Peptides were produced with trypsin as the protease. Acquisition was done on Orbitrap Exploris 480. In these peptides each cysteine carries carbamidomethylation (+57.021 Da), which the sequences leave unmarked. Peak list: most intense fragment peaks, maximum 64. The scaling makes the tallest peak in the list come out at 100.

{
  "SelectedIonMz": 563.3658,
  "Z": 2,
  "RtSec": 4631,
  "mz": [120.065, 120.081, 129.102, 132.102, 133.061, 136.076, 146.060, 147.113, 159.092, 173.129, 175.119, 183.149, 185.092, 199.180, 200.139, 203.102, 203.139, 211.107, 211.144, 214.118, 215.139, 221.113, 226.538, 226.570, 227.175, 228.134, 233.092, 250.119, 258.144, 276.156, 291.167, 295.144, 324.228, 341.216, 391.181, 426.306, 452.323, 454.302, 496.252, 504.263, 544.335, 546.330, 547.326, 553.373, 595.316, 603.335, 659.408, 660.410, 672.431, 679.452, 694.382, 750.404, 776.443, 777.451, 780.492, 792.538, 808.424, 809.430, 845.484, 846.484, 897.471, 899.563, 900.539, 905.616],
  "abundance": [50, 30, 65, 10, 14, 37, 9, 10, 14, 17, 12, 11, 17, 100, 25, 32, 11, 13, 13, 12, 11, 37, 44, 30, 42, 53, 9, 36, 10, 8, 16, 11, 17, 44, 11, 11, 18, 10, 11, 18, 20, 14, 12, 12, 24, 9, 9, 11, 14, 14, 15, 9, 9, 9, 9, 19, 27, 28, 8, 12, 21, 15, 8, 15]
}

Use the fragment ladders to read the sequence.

The precursor at m/z 563.3658 with charge 2+ has a neutral mass of 1124.717 Da.

y series, reading in from the C-terminus, initial value water plus a proton (19.018):
y1 120.065: +101.047 = T
y2 221.113: +101.048 = T
y? 544.335: +323.222 = an unassigned stretch
y? 672.431: +128.096 = K
y? 899.563: +227.132 = a gap, perhaps A + R, or L/I + N, or Q + V
From the end of the y ladder to the whole peptide (MH+): 226.16 = tentatively L/I + L/I

In the b series, reading runs from the N-terminus and begins at a proton (1.007):
b2 227.175: +226.168 = tentatively L/I + L/I
b3 341.216: +114.041 = N
b4 454.302: +113.086 = L/I
b6 679.452: +225.150 = a gap, perhaps K + P
b7 792.538: +113.086 = L/I
b8 905.616: +113.078 = L/I
Step from the final b ion to the whole peptide (MH+ - H2O): 202.10 = tentatively T + T

Given the precursor mass, the b ion at 679.452 and the y ion at 544.335 break bonds that are 97.06 apart: P

Together the steps give <226.168>NLKPLLTT, with each open stretch written as its mass. L is written for L/I.

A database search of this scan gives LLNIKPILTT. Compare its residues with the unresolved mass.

LL weighs 226.168, for the gap of 226.168.
Whole peptide: calculated 1124.717 Da, measured 1124.717.

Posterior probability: 99%
Annotation:
| m/z | ion |
|---|---|
| 199.180 | a2 |
| 120.065 | y1 |
| 341.216 | b3 |
| 227.175 | b2 |
| 221.113 | y2 |
| 203.102 | y2-H2O |
| 544.335 | y5 |
| 792.538 | b7 |
| 452.323 | int. IKPI |
| 324.228 | int. PIL |
| 905.616 | b8 |
| 899.563 | y8 |
| 679.452 | b6 |
| 672.431 | y6 |
| 426.306 | a4 |
| 454.302 | b4 |